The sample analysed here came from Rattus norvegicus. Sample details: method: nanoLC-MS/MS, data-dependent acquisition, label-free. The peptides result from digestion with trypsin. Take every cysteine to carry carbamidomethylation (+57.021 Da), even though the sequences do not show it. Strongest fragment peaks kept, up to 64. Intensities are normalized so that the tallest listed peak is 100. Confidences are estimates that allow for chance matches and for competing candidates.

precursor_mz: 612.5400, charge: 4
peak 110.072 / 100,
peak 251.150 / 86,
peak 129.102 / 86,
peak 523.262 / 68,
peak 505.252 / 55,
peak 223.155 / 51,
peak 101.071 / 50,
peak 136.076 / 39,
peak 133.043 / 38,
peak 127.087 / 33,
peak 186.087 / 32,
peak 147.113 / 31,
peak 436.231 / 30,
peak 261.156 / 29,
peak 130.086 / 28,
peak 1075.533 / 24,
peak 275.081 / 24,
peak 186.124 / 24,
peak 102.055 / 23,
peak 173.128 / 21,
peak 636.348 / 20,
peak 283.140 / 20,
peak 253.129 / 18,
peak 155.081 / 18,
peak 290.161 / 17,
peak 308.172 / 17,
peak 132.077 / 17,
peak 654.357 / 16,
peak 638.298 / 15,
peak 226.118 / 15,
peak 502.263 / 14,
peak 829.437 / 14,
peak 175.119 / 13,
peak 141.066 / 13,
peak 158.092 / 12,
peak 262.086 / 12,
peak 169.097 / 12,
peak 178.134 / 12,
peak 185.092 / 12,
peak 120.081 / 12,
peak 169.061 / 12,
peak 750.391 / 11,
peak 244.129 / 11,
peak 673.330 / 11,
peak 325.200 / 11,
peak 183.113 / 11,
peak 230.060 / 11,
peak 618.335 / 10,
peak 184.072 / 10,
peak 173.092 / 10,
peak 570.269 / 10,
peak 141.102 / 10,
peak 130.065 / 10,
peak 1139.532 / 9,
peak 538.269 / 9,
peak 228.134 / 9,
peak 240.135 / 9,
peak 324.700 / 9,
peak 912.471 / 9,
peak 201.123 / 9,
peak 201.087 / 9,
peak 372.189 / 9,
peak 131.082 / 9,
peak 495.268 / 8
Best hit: HLGQSLNCNANVYM(ox)RPWENK 99%
Mods: oxidation on M14
Elemental formula: C104H159N33O32S2
Theoretical neutral mass: 2446.1270 Da
Precursor error: +1.6 ppm
Share of listed intensity explained: 75%
Backbone bonds with an ion: 11 of 19
Peaks accounted for: 147.11 = y1; 261.16 = y2; 131.08 = y2(2+); 673.33 = y5; 829.44 = y6; 1139.53 = y8; 570.27 = y8(2+); 251.15 = b2; 308.17 = b3; 436.23 = b4; 523.26 = b5; 636.35 = b6; 750.39 = b7; 129.10 = y1-18; 130.09 = y1-17; 244.13 = y2-17; 372.19 = y3-18; 912.47 = y7-64; 1075.53 = y8-64; 538.27 = y8-64(2+); 290.16 = b3-18; 505.25 = b5-18; 253.13 = b5-18(2+); 618.34 = b6-18; 223.16 = a2; 495.27 = a5; 158.09 = int GQ-28; 173.13 = int SL-28; 183.11 = int SL-18; 186.09 = int GQ; 201.12 = int SL; 228.13 = int LN; 275.08 = int NC; 101.07 = imm(Q); 102.06 = imm(E); 110.07 = imm(H); 133.04 = imm(C(cam)); 136.08 = imm(Y)